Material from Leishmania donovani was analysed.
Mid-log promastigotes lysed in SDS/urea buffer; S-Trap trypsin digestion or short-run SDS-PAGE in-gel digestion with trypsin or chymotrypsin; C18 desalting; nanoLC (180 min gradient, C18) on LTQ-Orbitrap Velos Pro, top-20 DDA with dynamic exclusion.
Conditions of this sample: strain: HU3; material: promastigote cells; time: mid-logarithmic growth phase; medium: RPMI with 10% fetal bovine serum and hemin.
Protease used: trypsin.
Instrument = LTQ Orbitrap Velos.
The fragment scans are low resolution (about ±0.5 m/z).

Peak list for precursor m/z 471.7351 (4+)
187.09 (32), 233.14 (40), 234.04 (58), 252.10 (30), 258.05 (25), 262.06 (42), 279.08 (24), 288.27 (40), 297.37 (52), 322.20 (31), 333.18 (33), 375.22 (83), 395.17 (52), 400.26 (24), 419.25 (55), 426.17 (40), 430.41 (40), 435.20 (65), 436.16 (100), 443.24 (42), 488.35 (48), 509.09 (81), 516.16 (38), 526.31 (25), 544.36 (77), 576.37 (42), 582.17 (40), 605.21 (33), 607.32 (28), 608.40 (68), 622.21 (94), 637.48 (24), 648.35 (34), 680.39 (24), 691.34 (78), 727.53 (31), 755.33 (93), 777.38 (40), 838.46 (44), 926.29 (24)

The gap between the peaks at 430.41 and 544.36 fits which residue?
With a residue mass of 114.04, asparagine (N) matches the gap of 113.95.

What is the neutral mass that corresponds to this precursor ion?
It is 1882.911 Da, since (m/z − 1.00728) × 4 gives that value.

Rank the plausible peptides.
1) C(cam)PHNIVGMHFFNPVSK [0.99]

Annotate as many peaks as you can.
234.04 y2 | 333.18 y3 | 430.41 y4 | 544.36 y5 | 691.34 y6 | 838.46 y7 | 488.35 y8++ | 582.17 y10++ | 258.05 b2 | 395.17 b3 | 509.09 b4 | 622.21 b5 | 526.31 y5-H2O